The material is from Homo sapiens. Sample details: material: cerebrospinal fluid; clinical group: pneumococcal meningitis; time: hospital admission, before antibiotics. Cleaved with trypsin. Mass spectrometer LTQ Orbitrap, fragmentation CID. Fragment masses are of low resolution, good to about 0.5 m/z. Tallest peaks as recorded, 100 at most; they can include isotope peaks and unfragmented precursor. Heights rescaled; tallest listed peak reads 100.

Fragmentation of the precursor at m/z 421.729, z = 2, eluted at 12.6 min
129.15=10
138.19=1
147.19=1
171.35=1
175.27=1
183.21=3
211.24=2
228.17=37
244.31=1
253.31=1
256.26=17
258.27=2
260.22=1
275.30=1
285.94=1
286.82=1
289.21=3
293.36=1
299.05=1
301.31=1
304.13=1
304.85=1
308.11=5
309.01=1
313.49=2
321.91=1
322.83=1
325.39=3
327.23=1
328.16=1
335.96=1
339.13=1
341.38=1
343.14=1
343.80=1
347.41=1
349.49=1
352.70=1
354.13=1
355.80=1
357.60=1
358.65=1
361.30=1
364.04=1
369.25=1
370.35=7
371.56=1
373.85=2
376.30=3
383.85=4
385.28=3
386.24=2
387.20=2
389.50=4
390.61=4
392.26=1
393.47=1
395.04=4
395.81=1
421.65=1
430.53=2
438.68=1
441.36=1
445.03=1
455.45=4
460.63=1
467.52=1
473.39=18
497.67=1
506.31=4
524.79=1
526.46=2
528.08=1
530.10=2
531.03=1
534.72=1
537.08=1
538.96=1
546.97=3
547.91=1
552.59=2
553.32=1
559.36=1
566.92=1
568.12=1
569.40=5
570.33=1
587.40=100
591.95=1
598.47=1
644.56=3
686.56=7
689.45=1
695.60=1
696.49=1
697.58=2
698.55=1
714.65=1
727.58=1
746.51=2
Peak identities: 376.30 y3, 473.39 y4, 587.40 y5, 686.56 y6, 256.26 b2, 370.35 b3, 455.45 y4-H2O, 569.40 y5-H2O, 228.17 a2, 129.15 a1 or y1-H2O, 570.33 y5-H2O 13C
Rank 1: (cam)-VVNPTQK
How sure: 0.70